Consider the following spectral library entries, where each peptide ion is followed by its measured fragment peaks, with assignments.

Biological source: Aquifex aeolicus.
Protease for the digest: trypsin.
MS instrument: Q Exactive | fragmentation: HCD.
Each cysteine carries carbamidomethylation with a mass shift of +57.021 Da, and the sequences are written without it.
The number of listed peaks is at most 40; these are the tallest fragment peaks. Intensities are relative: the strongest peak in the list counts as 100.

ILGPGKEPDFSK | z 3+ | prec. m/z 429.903
155.0815; 17 int GP
171.1127; 7 int LG
186.1237; 10 int GK
199.1805; 92 a2
212.1024; 6 int GPG
213.0877; 5 int PD
216.1334; 8 y2-H2O
227.1754; 22 b2
234.1445; 28 y2
244.1652; 13
283.1764; 17 int PGK
297.1514; 6 y5(2+)
322.1869; 6
335.5060; 7 y9(3+)
340.1975; 15 int GPGK
359.0275; 11
381.2126; 31 y3
412.2180; 8 int PGKE
451.2298; 10
454.2275; 5 y8(2+)
469.2403; 18
494.2505; 5
496.2410; 6 y4
502.7558; 54 y9(2+)
513.7491; 16
522.2628; 11 y10-H2O(2+)
531.2668; 100 y10(2+)
575.2815; 5 y5-H2O
587.8089; 25 y11(2+)
593.2921; 49 y5
624.2978; 6 int PGKEPD
630.3958; 5
681.3209; 9
688.3271; 8
704.3243; 16 y6-H2O
722.3343; 22 y6
828.3915; 7
850.4313; 8 y7
907.4520; 39 y8
915.4206; 7
Chance of being right: 99%

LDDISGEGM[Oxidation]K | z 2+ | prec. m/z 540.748
157.1337; 6
183.1128; 8
185.1289; 9
201.1238; 22 a2
219.1502; 4
223.1560; 6
226.1554; 7
229.1179; 16 b2
240.1353; 4
244.1658; 100
251.1497; 7
263.1073; 4
287.1682; 3
290.1014; 3
298.2119; 5
301.0587; 6
302.1649; 3
344.1454; 27 b3
351.1695; 11 y3
357.2502; 12
411.2248; 4
418.0428; 3
429.2368; 4
537.2360; 11 y5
560.2681; 23 y6-CH4SO
624.2659; 32 y6
673.3542; 6 y7-CH4SO
730.3641; 4
788.3814; 14 y8-CH4SO
831.4071; 10
834.3699; 3 y8-H2O
852.3876; 29 y8
903.4023; 13 y9-CH4SO
944.4920; 5
967.4014; 12 y9
969.3958; 4
Chance of being right: 99%

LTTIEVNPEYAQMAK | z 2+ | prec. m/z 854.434
187.1442; 29 a2
197.1286; 14 b2-H2O
215.1390; 22 b2
243.1336; 9 int IE
244.1652; 6
272.1240; 10
280.1653; 18
298.1759; 56 b3-H2O
316.1866; 11 b3
326.1702; 6 int TIE-H2O
344.1817; 16 int TIE
349.1902; 6 y3
401.2751; 7
411.2605; 9 b4-H2O
427.2199; 8
445.2303; 9 int TTIE
477.2496; 10 y4
508.2761; 6
526.2914; 6
540.3057; 8 b5-H2O
548.2867; 16 y5
558.3129; 8 b5
589.2624; 6 int PEYAQ
639.3670; 6 b6-H2O
703.3021; 6
711.3486; 14 y6
720.2986; 6 int PEYAQM
929.4650; 8
930.4715; 9
937.4438; 100 y8
1034.4591; 8 y9-NH3
1043.5514; 6
1051.4867; 66 y9
1150.5549; 41 y10
1171.5934; 7
1172.6001; 13
1261.5880; 6 y11-H2O
1279.5981; 47 y11
1392.6798; 10 y12
1493.7255; 10 y13
Chance of being right: 99%

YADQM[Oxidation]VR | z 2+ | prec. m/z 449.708
150.0262; 9
158.0927; 10 y1-NH3
159.0917; 26
173.1288; 10
175.1192; 52 y1
185.1645; 9
207.1130; 100 a2
235.1080; 30 b2
239.1137; 20
256.1233; 28
261.6086; 9
274.1877; 8 y2
283.1304; 9
290.1461; 73
291.1204; 18
309.1284; 9
310.1765; 9
353.1575; 16
359.1447; 9
361.0264; 32
363.0240; 51
370.1856; 9
421.2228; 9 y3
440.6910; 10
462.1943; 47
481.2175; 9
485.2832; 31 y4-CH4SO
511.2431; 17
539.2377; 25
549.2824; 29 y4
577.2211; 32
600.3103; 97 y5-CH4SO
664.3095; 93 y5
671.3477; 70 y6-CH4SO
686.3146; 9
717.2763; 29
718.2900; 8
735.3525; 55 y6
784.3399; 31
788.3172; 9
Chance of being right: 99%

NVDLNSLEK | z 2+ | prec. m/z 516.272
169.0970; 18
175.1191; 7
186.1236; 100 a2
187.1075; 5
201.1230; 5 int SL
214.1183; 16 b2
215.1389; 9 int LE-CO
242.1495; 3
243.1336; 6 int LE
258.1442; 7 y2-H2O
276.1549; 8 y2
295.0929; 4
304.1617; 4
315.1668; 3 int LNS
329.1449; 5 b3
343.1606; 4 int DLN
372.1765; 3
389.2389; 5 y3
412.1818; 9
430.1929; 9 int DLNS
464.2419; 5
476.2712; 9 y4
499.2451; 5
514.2986; 3
525.2660; 5
546.2882; 5
573.2855; 3 y5-NH3
590.3141; 13 y5
659.3708; 4
700.3875; 4
703.3978; 21 y6
716.3975; 3
717.3997; 7
787.4261; 4
788.4218; 20
800.4158; 6 y7-H2O
801.4053; 5 y7-NH3
818.4245; 93 y7
917.4749; 8
927.4774; 22
Chance of being right: 99%